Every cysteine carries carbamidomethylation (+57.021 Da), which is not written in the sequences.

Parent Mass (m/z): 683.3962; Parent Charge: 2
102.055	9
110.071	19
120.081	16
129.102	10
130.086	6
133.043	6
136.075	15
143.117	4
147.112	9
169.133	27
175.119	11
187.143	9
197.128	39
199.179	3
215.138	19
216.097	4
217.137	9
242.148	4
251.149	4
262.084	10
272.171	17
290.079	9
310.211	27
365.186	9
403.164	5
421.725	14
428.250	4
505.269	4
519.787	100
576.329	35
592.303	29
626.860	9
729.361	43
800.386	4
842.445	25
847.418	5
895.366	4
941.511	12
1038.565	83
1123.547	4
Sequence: ITLPVLHSATASR
Certainty: secure, 99%
Modified residues: none
Precursor mass error: +0.2 ppm
Source protein: Galactoside alpha-(1,2)-fucosyltransferase 2 (FUT2, Q10981)
Protein positions: 109-121
Taxon: Homo sapiens
Order not shown by the fragments: I1-T2, A9-S12
Fragment matches:
102.055	9 "?"
110.071	19 "imm H"
120.081	16 "?"
129.102	10 "?"
130.086	6 "?"
133.043	6 "?"
136.075	15 "?"
143.117	4 "?"
147.112	9 "?"
169.133	27 "?"
175.119	11 "y1+"
187.143	9 "a2+"
197.128	39 "b2-H2O+"
199.179	3 "?"
215.138	19 "b2+"
216.097	4 "?"
217.137	9 "?"
242.148	4 "?"
251.149	4 "int LH"
262.084	10 "?"
272.171	17 "?"
290.079	9 "?"
310.211	27 "b3-H2O+"
365.186	9 "y7++"
403.164	5 "?"
421.725	14 "y8++"
428.250	4 "?"
505.269	4 "y5+"
519.787	100 "y10++"
576.329	35 "y11++"
592.303	29 "y6+"
626.860	9 "?"
729.361	43 "y7+"
800.386	4 "?"
842.445	25 "y8+"
847.418	5 "?"
895.366	4 "?"
941.511	12 "y9+"
1038.565	83 "y10+"
1123.547	4 "?"

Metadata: The sample was prepared from Homo sapiens. Recorded for this sample: fraction: 08. Digested with trypsin. Fragmentation | HCD.